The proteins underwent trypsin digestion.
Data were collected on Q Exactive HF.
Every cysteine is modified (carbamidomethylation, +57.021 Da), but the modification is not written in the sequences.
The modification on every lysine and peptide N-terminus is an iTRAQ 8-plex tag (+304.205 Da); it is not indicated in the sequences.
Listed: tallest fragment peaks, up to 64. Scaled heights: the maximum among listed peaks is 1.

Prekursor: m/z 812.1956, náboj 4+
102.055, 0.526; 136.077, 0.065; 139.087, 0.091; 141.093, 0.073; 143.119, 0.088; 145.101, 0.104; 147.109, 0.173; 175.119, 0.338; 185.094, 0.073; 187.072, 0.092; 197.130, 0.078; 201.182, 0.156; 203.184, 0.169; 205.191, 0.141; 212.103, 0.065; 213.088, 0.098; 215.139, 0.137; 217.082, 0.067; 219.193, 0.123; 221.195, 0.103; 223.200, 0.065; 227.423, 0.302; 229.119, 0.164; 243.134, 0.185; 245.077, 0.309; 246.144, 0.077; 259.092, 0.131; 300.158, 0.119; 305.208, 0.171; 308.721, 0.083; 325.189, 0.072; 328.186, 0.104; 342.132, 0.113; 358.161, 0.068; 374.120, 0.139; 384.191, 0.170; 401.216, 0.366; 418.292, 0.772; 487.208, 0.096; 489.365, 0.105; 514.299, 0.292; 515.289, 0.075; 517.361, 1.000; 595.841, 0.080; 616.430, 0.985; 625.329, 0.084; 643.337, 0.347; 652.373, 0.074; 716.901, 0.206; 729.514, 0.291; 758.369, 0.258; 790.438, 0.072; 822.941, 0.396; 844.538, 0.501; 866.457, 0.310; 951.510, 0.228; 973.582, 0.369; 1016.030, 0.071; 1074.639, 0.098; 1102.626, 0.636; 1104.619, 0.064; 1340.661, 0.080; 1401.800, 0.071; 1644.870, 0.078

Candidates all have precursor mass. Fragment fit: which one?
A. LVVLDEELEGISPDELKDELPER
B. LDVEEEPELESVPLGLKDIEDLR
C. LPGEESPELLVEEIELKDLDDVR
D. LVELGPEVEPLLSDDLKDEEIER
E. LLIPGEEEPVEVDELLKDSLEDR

The answer is A.

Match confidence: 99%
Peaks accounted for: 175.119 [y1] | 401.216 [y3] | 514.299 [y4] | 643.337 [y5] | 758.369 [y6] | 595.841 [y7++] | 652.373 [y8++] | 716.901 [y9++] | 1644.870 [y11] | 822.941 [y11++] | 866.457 [y12++] | 951.510 [y14++] | 1016.030 [y15++] | 418.292 [b1] | 517.361 [b2] | 616.430 [b3] | 729.514 [b4] | 844.538 [b5] | 973.582 [b6] | 1102.626 [b7] | 1401.800 [b10] | 384.191 [y3-NH3] | 625.329 [y5-H2O] | 489.365 [a2] | 1074.639 [a7] | 185.094 [int SP] | 187.072 [int EG] | 213.088 [int PD] | 215.139 [int EL-CO] | 217.082 [int DE-CO] | 229.119 [int LD] | 243.134 [int EL] | 245.077 [int DE] | 259.092 [int EE] | 300.158 [int LEG] | 328.186 [int VLD] | 342.132 [int PDE] | 358.161 [int LDE] | 374.120 [int DEE] | 102.055 [imm. E]